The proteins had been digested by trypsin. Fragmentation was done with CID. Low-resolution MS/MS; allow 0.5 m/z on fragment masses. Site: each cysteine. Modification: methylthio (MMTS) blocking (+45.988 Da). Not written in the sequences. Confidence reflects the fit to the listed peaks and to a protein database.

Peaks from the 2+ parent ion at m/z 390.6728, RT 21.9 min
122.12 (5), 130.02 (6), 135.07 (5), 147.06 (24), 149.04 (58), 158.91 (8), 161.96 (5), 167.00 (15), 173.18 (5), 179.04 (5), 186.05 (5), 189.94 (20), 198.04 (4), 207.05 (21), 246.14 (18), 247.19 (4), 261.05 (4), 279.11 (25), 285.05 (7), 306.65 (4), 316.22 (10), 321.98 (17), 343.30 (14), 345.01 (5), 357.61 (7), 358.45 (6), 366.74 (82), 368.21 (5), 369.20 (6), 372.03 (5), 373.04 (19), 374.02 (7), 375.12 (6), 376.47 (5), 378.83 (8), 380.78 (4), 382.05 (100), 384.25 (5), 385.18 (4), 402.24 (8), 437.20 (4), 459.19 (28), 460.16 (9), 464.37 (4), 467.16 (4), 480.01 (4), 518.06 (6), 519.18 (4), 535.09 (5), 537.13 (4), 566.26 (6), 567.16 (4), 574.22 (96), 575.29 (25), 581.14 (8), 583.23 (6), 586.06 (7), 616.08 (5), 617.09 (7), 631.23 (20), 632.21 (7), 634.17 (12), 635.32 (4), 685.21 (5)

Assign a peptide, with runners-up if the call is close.
- CGDGGVVK	99%

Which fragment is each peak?
* 130.02 = y1-NH3
* 147.06 = y1
* 179.04 = a2
* 207.05 = b2
* 246.14 = y2
* 316.22 = y7++
* 321.98 = b3
* 402.24 = y4
* 459.19 = y5
* 460.16 = y5 iso1
* 535.09 = b6
* 574.22 = y6
* 575.29 = y6 iso1
* 616.08 = b7-H2O
* 631.23 = y7
* 632.21 = y7 iso1
* 634.17 = b7
* 635.32 = b7 iso1

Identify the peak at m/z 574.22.
Peak at m/z 574.22, assigned y6: the last 6 residues (DGGVVK), charge 1+.

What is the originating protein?
Uncharacterized protein ZC412.3 (ZC412.3, Q23307, Caenorhabditis elegans), residues 120 to 127; the same sequence is also encoded elsewhere (other genes: 1).

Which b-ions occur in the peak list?
b2, b3, b6 and b7.

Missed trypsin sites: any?
None were missed.